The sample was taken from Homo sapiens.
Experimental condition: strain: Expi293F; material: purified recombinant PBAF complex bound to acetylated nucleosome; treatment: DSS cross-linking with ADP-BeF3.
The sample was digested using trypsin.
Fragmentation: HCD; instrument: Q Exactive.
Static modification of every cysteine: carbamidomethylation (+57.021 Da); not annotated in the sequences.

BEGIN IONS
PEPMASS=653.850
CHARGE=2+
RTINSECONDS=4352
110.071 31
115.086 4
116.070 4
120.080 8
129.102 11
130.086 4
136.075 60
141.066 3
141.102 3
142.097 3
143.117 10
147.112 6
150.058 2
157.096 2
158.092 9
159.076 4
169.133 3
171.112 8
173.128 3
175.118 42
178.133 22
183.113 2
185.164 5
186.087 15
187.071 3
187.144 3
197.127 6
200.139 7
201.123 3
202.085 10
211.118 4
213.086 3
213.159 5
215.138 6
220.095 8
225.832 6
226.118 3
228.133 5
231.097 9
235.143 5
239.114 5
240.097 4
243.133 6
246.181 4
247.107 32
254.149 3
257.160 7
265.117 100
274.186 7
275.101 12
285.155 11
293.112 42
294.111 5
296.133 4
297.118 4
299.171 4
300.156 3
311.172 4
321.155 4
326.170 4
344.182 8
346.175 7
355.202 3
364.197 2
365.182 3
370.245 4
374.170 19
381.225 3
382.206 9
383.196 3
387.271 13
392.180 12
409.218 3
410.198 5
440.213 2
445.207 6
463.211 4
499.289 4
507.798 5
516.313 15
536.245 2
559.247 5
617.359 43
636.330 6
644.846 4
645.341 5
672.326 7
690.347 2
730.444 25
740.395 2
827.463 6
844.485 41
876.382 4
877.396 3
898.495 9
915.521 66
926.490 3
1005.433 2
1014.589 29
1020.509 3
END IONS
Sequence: EYVANLTELVR 99%
Formula: C58H95N15O19
Source protein: SWI/SNF-related matrix-associated actin-dependent regulator of chromatin subfamily A member 4 (SMARCA4, P51532)
Neutral mass: 1305.685 Da
Peaks accounted for: 136.075 -> imm(Y) | 143.117 -> internal VA-CO | 158.092 -> y1-NH3 | 171.112 -> internal VA | 175.118 -> y1 | 185.164 -> internal LV-CO | 186.087 -> internal AN | 187.144 -> internal LT-CO | 197.127 -> internal LT-H2O | 200.139 -> internal NL-CO | 213.086 -> internal TE-H2O | 213.159 -> internal LV | 215.138 -> internal LT | 228.133 -> internal NL | 231.097 -> internal TE | 243.133 -> internal EL | 257.160 -> y2-NH3 | 265.117 -> a2 | 274.186 -> y2 | 275.101 -> b2-H2O | 285.155 -> internal VAN | 293.112 -> b2 | 299.171 -> internal ANL | 326.170 -> internal LTE-H2O | 344.182 -> internal LTE | 370.245 -> y3-NH3 | 374.170 -> b3-H2O | 387.271 -> y3 | 392.180 -> b3 | 445.207 -> b4-H2O | 499.289 -> y4-NH3 | 507.798 -> y9^2+ | 516.313 -> y4 | 559.247 -> b5-H2O | 617.359 -> y5 | 644.846 -> precursor-H2O^2+ | 645.341 -> precursor-NH3^2+ | 690.347 -> b6 | 730.444 -> y6 | 827.463 -> y7-NH3 | 844.485 -> y7 | 898.495 -> y8-NH3 | 915.521 -> y8 | 1014.589 -> y9